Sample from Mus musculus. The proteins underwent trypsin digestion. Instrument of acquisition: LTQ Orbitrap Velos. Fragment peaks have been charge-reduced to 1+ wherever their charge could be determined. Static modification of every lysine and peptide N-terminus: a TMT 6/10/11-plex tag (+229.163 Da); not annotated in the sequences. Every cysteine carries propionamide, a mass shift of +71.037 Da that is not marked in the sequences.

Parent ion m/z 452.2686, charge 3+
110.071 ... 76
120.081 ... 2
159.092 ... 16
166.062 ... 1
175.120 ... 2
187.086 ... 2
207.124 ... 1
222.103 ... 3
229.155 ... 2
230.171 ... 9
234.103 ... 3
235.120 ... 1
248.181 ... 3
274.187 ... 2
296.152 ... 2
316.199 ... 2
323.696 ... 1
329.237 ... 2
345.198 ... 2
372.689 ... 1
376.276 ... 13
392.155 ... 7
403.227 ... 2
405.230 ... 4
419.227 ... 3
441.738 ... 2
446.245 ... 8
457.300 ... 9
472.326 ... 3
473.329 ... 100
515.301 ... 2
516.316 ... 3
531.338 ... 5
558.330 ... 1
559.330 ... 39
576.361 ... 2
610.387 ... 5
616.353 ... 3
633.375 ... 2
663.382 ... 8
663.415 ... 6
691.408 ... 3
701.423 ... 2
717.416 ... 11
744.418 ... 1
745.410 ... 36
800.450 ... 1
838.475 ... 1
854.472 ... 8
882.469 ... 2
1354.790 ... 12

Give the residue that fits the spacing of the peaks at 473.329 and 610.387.
Delta = 137.058; match: histidine (H) (residue mass 137.059).

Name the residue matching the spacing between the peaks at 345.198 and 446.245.
Gap 101.047: threonine (T), residue mass 101.048.

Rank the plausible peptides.
DTLWHPK (very high)

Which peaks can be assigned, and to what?
110.071 H immonium
159.092 W immonium
207.124 internal-HP-28
230.171 tag ion
235.120 internal-HP
345.198 b1
376.276 y1
441.738 b5^2
446.245 b2
473.329 y2
531.338 a3
559.330 b3
610.387 y3
717.416 a4
745.410 b4
854.472 a5
882.469 b5
1354.790 p

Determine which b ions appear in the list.
b1, b2, b3, b4 and b5.

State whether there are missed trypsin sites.
No site was missed.

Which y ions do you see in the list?
y1, y2 and y3.

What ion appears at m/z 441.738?
The signal at m/z 441.738 corresponds to b5^2, namely the first 5 residues (DTLWH), charge 2+.